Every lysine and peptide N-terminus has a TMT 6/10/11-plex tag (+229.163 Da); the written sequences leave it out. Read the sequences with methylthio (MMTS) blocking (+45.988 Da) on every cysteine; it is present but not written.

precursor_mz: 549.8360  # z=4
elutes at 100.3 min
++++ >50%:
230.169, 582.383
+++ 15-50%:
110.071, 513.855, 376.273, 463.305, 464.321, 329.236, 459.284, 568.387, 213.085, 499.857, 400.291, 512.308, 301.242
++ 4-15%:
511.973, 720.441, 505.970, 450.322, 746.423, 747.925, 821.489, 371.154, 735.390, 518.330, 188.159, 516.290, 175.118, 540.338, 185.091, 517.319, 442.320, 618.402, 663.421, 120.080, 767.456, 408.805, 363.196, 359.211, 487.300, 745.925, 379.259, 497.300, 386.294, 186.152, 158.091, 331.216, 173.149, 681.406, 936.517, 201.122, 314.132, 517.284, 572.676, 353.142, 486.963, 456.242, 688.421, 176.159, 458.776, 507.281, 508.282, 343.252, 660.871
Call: VLKQVHPDTGISSK [99%]
Modified residues: only the fixed ones; Precursor error: -4.4 ppm; Share of listed intensity explained: 65%; Bond coverage: 12 of 13; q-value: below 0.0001
Assignments:
* 230.169 = whole tag
* 582.383 = b6²⁺
* 110.071 = immonium H
* 513.855 = b5²⁺
* 376.273 = y1
* 463.305 = y2
* 464.321 = b4²⁺
* 329.236 = b1
* 459.284 = b8³⁺
* 213.085 = PD internal
* 400.291 = b3²⁺
* 512.308 = b10³⁺ 13C
* 301.242 = a1
* 511.973 = b10³⁺
* 720.441 = y5
* 821.489 = y6
* 371.154 = PDTG internal
* 185.091 = PD-CO internal
* 442.320 = b2
* 663.421 = y4
* 767.456 = b10²⁺
* 936.517 = y7
* 201.122 = IS internal
* 314.132 = PDT internal
* 517.284 = y8²⁺
* 688.421 = b8²⁺
* 508.282 = y8-H2O²⁺

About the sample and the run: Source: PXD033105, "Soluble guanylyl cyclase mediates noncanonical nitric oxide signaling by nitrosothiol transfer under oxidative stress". The study's record names Mus musculus and Rattus norvegicus. Cleavage enzyme: trypsin. The mass spectrometer used for acquisition was Q Exactive HF.